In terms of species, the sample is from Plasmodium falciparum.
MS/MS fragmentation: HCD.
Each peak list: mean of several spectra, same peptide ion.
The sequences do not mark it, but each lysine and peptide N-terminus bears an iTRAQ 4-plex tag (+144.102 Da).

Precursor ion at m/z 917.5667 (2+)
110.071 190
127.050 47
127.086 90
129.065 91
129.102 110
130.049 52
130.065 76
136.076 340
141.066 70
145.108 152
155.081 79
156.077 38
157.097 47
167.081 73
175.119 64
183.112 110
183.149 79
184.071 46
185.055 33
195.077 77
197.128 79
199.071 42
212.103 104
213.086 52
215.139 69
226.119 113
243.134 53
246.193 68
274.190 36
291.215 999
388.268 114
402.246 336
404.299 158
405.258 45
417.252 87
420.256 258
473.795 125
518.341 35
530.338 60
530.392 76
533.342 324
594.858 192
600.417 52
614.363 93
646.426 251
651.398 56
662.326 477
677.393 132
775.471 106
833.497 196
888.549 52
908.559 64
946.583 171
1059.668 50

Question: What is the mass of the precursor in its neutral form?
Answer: A neutral mass of 1833.119 Da follows from (m/z − 1.00728) × 2.

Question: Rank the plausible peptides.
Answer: KLSSELIELLEK
Confidence in the match: confident

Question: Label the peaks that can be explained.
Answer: {"intact tag": 145.108, "int EL-CO": 215.139, "int EL": 243.134, "y(1)-NH3": 274.190, "y(1)": 291.215, "y(2)-H2O": 402.246, "y(2)": 420.256, "b(6)²⁺": 473.795, "b(7)²⁺": 530.338, "b(2)": 530.392, "y(3)": 533.342, "b(8)²⁺": 594.858, "y(4)": 646.426, "b(9)²⁺": 651.398, "y(5)": 775.471, "b(5)": 833.497, "y(6)": 888.549, "precursor-H2O²⁺": 908.559, "b(6)": 946.583, "b(7)": 1059.668}

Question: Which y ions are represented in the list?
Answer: y1, y2, y3, y4, y5 and y6.

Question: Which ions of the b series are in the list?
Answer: b2, b5, b6, b7, b8 and b9.